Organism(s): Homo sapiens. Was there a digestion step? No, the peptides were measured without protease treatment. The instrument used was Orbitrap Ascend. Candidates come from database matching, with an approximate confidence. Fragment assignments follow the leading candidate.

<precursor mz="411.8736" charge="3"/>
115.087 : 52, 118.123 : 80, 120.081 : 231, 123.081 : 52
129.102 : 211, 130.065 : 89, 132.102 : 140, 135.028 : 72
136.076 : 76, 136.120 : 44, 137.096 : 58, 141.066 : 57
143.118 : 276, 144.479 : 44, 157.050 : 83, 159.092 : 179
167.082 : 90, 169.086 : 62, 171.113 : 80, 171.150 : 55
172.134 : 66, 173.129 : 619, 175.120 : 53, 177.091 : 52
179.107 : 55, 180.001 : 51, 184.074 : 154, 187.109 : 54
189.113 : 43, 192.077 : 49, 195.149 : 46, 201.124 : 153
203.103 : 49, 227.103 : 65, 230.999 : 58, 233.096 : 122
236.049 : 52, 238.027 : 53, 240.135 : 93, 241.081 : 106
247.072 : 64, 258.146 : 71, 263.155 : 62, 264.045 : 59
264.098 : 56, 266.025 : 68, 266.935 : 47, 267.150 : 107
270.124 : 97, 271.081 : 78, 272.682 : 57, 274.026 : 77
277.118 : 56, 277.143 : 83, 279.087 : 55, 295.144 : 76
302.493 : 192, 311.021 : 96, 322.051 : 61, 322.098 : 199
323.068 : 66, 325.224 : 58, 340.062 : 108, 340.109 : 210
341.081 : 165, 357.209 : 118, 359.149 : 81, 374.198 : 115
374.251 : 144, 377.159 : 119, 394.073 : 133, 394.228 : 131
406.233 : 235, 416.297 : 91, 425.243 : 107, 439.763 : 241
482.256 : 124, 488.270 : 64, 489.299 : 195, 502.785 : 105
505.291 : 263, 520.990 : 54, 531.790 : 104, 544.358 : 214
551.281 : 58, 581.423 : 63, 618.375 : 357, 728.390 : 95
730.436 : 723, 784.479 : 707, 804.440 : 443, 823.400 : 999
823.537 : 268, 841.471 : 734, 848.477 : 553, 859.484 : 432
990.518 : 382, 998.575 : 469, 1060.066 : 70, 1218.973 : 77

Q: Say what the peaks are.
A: 132.102 is y1, 159.092 is imm W, 272.682 is y4++, 357.209 is y5-NH3++, 416.297 is y3, 544.358 is y4, 551.281 is y8-H2O++, 730.436 is y5, 841.471 is y6-H2O, 859.484 is y6, 990.518 is y7

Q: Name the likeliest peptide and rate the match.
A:
1) NEMEWQRKL	0.99

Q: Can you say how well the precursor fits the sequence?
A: +1.4 ppm, based on a calculated m/z of 411.8730.

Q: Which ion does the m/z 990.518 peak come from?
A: The peak at m/z 990.518 is y7: the last 7 residues (MEWQRKL), charge 1+.